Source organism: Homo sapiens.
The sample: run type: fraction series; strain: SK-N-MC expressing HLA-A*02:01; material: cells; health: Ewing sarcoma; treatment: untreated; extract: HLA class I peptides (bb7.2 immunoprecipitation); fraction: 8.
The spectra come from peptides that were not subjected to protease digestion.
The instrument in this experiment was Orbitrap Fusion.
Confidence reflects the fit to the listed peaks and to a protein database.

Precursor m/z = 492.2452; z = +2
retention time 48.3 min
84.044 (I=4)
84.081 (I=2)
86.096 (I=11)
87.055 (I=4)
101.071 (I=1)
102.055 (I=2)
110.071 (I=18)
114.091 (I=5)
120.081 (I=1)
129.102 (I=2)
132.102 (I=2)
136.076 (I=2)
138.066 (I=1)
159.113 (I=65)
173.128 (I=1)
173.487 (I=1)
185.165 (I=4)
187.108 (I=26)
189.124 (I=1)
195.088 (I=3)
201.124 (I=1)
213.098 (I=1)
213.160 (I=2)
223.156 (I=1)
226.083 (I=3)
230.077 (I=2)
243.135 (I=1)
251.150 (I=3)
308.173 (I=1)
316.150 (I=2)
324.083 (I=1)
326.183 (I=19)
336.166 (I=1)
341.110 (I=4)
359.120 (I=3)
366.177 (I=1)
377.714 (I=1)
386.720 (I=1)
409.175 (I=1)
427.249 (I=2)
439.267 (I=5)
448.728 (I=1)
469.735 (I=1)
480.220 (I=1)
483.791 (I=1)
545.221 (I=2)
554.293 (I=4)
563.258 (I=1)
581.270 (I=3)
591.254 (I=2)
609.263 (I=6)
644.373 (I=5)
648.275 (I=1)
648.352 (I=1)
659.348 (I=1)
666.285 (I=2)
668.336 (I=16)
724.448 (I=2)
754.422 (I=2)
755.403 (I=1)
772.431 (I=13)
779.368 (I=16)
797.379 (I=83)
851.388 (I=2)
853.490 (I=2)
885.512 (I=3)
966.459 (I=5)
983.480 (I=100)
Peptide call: SVENDIHGL (prob. 99%)
Modifications: none
Calculated mass: 982.4720 Da
Bond coverage: 8 of 8
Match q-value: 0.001
Protein: Keratin, type I cytoskeletal 18 (KRT18, P05783)
Location: 177-185
Protein's organism: Homo sapiens
Order not shown by the fragments: none
Identified fragments:
84.04 imm E-18
86.10 imm L/I
87.06 imm N
102.06 imm E
110.07 imm H
114.09 y1-18
132.10 y1
159.11 a2
187.11 b2
189.12 y2
195.09 internal HG
223.16 internal IH-28
230.08 internal ND
251.15 internal IH
308.17 y3-18
316.15 b3
326.18 y3
341.11 internal END-18
359.12 internal END
366.18 internal DIH
439.27 y4
448.73 y8(2+)
480.22 internal NDIH
545.22 b5
554.29 y5
668.34 y6
779.37 y7-18
797.38 y7
983.48 precursor